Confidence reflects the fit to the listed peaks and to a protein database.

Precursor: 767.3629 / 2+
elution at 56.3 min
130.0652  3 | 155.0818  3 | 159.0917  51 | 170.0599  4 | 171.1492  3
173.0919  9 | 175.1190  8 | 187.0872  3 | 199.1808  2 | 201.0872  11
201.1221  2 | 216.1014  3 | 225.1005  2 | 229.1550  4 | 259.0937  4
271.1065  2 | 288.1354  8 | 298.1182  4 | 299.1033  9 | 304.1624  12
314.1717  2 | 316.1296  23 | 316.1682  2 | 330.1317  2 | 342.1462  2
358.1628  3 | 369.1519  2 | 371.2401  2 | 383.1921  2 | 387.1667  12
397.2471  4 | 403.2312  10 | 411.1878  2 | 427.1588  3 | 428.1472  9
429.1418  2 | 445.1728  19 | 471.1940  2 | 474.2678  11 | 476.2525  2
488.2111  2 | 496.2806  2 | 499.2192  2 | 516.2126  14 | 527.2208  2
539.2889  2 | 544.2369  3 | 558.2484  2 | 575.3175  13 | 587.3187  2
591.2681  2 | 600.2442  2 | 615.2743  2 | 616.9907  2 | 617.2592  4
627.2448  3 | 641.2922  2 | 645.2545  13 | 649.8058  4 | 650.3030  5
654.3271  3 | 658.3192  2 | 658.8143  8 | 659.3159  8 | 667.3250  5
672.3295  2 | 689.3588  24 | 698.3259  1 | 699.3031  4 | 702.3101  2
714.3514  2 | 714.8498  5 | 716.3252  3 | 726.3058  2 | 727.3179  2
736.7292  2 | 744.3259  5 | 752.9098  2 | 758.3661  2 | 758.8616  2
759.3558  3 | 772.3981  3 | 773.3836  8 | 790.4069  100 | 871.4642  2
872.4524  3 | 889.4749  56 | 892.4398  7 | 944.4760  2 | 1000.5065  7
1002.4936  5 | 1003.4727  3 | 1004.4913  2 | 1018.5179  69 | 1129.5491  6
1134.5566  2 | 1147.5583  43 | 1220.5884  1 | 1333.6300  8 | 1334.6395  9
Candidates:
1. AEWEEVTNTAVER - 99%
Modified residues: none
Chemical formula: C65H100N18O25
Calculated monoisotopic mass: 1532.7107 Da
Precursor mass error: +0.4 ppm
Explained intensity: 81%
Backbone bonds with an ion: 11 of 12
What each peak is: 159.0917 imm. W | 173.0919 a2 | 175.1190 y1 | 201.0872 b2 | 201.1221 int. VT | 259.0937 int. EE | 288.1354 int. EW-CO | 298.1182 int. EW-H2O | 304.1624 y2 | 316.1296 int. EW | 358.1628 int. EEV | 369.1519 b3-H2O | 387.1667 b3 | 403.2312 y3 | 427.1588 int. EWE-H2O | 445.1728 int. EWE | 474.2678 y4 | 488.2111 a4 | 516.2126 b4 | 544.2369 int. WEEV | 575.3175 y5 | 617.2592 a5 | 627.2448 b5-H2O | 645.2545 b5 | 658.3192 y11-H2O++ | 658.8143 y11-NH3++ | 659.3159 y11-NH3++ isotope | 667.3250 y11++ | 672.3295 y6-NH3 | 689.3588 y6 | 716.3252 a6 | 726.3058 b6-H2O | 744.3259 b6 | 758.3661 precursor-H2O++ | 758.8616 precursor-H2O++ isotope | 772.3981 y7-H2O | 773.3836 y7-NH3 | 790.4069 y7 | 871.4642 y8-H2O | 872.4524 y8-NH3 | 889.4749 y8 | 1000.5065 y9-H2O | 1018.5179 y9 | 1129.5491 y10-H2O | 1147.5583 y10 | 1333.6300 y11 | 1334.6395 y11 isotope

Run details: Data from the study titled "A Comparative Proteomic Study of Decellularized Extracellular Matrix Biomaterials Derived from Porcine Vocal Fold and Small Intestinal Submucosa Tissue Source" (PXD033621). Species: Sus scrofa. Recorded for this sample: material: vocal fold; treatment: decellularized. Protease for the digest: trypsin. Note that the instrument was Orbitrap Fusion.